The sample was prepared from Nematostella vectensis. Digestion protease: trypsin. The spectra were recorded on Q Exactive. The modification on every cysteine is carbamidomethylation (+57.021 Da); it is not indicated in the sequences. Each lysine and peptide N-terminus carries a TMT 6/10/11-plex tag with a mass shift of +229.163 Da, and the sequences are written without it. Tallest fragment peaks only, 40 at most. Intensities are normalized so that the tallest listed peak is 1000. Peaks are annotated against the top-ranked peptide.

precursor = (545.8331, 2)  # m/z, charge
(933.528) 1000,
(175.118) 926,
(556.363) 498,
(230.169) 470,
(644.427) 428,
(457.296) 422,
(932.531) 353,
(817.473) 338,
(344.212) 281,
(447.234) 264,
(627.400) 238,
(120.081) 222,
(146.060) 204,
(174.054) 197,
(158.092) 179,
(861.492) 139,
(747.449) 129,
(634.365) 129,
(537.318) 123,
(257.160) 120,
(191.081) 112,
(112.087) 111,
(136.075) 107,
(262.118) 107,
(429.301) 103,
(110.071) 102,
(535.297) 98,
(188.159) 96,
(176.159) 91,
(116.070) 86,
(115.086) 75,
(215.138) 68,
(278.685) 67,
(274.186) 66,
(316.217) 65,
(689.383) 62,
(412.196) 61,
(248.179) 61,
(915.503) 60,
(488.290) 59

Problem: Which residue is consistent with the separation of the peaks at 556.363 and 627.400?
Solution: gap=71.037; residue=alanine (A); residue mass=71.037

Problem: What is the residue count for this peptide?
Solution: 7 residues in total.

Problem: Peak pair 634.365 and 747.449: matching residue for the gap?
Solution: Spacing 113.084 -> leucine or isoleucine (L/I), residue mass 113.084.

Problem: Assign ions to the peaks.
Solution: 175.118 is y1 +R, 274.186 is y2 +V, 535.297 is y4 +AW(+3.99), 634.365 is y5 +V, 747.449 is y6 +L, 344.212 is b1 +N, 457.296 is b2 +L, 556.363 is b3 +V, 627.400 is b4 +A, 817.473 is b5 +W(+3.99), 158.092 is y1-NH3, 257.160 is y2-NH3, 447.234 is y3-NH3, 316.217 is a1, 429.301 is a2, 537.318 is p-NH3(2+), 262.118 is int AW(+3.99), 112.087 is immonium R-NH3, 230.169 is intact tag

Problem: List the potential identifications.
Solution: NLVAW(+3.99)VR (prob. 0.90)

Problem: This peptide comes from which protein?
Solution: Uncharacterized protein (NEMVEDRAFT_v1g170524, A7SGX2), residues 287 to 293.

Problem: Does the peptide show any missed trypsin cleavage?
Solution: It has none.

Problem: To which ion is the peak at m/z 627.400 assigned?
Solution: The peak at m/z 627.400 is the ion b4, which here means the first 4 residues (NLVA), charge 1+.